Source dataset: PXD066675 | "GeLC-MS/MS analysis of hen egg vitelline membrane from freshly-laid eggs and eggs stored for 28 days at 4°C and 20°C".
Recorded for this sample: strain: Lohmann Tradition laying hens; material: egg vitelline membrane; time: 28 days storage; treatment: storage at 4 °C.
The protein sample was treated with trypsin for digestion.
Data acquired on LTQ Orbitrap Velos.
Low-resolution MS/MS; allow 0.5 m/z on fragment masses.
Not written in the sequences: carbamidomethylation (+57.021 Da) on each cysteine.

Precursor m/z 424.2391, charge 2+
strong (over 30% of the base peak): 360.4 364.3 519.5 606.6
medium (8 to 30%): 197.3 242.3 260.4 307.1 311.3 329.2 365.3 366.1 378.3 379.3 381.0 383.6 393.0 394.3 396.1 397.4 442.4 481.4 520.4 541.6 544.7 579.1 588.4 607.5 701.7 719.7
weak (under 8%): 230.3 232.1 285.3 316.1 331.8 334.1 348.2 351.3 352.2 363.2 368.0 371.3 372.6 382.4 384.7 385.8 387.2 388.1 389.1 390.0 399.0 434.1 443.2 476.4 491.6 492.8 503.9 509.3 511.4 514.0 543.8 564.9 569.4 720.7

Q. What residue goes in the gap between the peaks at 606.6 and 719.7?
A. Gap of 113.1 observed, consistent with residue mass 113.1 for leucine or isoleucine (L/I).

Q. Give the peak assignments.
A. 307.1 is y2, 519.5 is y4, 260.4 is y4^2, 606.6 is y5, 719.7 is y6, 360.4 is y6^2, 396.1 is y7^2, 242.3 is b3, 329.2 is b4, 442.4 is b5, 541.6 is b6, 588.4 is y5-H2O, 311.3 is b4-H2O, 701.7 is b7 or y6-H2O, 443.2 is b5+i, 520.4 is y4+i, 607.5 is y5+i, 720.7 is y6+i

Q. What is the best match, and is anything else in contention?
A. {"GALSLVCK": "high, 99%"}